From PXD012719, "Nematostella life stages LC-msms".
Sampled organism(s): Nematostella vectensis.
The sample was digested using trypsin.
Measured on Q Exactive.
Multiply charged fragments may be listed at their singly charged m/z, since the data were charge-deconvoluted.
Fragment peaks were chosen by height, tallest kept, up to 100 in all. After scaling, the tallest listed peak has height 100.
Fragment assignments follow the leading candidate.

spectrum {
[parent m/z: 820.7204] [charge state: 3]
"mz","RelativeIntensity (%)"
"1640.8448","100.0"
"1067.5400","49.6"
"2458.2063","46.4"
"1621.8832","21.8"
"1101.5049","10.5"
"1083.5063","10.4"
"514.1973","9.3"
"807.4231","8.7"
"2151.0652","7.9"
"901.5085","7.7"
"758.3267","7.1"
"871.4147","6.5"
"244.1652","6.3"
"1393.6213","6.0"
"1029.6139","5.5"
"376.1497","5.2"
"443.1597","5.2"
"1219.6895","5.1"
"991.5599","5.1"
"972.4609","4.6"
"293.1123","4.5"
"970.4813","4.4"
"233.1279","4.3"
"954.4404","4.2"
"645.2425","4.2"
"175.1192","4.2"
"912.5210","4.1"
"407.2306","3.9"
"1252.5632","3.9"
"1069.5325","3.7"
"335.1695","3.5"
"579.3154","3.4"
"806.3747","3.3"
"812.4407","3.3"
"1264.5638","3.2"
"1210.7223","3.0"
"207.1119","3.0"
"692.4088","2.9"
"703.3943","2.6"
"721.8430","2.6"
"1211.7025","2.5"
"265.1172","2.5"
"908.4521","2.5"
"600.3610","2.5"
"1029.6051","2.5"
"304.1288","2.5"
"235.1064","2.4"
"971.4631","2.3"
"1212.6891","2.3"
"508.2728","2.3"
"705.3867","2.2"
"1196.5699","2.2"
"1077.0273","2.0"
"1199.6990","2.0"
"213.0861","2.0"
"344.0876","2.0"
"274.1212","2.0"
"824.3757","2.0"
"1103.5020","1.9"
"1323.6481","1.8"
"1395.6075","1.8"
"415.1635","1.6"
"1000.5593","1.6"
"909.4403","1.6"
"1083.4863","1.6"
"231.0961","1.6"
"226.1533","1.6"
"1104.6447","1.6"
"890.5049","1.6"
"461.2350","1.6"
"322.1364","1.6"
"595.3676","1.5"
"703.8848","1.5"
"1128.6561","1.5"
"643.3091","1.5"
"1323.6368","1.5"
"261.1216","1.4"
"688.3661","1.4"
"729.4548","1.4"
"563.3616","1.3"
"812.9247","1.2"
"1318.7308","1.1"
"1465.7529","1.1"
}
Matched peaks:
- y2, 244.1652
- y3, 407.2306
- y4, 508.2728
- y5, 579.3154
- y6, 692.4088
- y7, 807.4231
- y8, 970.4813
- y9, 1067.5400
- y10, 1196.5699
- y15 2+, 908.4521
- b6, 645.2425
- b7, 758.3267
- b8, 871.4147
- b9, 972.4609
- b10, 1101.5049
- b11, 1264.5638
- b12, 1393.6213
- y2-H2O, 226.1533
- y18-H2O 2+, 1077.0273
- b9-H2O, 954.4404
- b10-H2O, 1083.4863
- internal PYD, 376.1497
Shortlist:
1. MTGSHMILTEYEPYDIATYPK, probability 99%
Mods: none
Elemental formula: C111H166N24O35S2
Precursor mass error: +0.2 ppm
Share of listed intensity explained: 30%
Taxon: Nematostella vectensis
Measured neutral mass: 2459.139 Da
Residues the ladder does not order: M1-M6, P20-K21